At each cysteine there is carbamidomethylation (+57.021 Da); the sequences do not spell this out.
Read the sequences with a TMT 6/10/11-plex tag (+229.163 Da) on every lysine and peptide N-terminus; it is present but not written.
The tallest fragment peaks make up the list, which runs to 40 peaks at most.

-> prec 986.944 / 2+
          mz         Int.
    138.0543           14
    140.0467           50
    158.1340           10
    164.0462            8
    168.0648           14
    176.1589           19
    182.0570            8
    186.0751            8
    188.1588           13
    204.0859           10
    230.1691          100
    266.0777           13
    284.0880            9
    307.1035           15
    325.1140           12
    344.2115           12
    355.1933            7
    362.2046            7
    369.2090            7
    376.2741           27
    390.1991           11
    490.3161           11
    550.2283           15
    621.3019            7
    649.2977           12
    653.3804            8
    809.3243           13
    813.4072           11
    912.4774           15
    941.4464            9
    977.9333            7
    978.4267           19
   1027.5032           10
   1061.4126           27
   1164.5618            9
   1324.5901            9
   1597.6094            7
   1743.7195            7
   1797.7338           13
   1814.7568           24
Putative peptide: CCVCHDVCYNK (confident)
Mods: only the fixed ones
Calculated mass: 1971.8829 Da
Share of listed intensity explained: 54%
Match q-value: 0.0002
Source protein: Phospholipase A2-like central domain-containing protein (NEMVEDRAFT_v1g105508, A7S5K1)
Residues: 57-67
Observed mass: 1971.873 Da
Residues the ladder does not order: none
What each peak is:
  230.1691 tag ion
  362.2046 a1
  376.2741 y1
  390.1991 b1
  490.3161 y2
  550.2283 b2
  621.3019 a3
  649.2977 b3
  653.3804 y3
  809.3243 b4
  813.4072 y4
  912.4774 y5
  977.9333 precursor-H2O²⁺
  978.4267 precursor-NH3²⁺
  1027.5032 y6
  1061.4126 b6
  1164.5618 y7
  1324.5901 y8
  1597.6094 b10

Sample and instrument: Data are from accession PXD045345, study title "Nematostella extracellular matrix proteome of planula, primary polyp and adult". Species: Nematostella vectensis. Digest: trypsin. Measured on Q Exactive.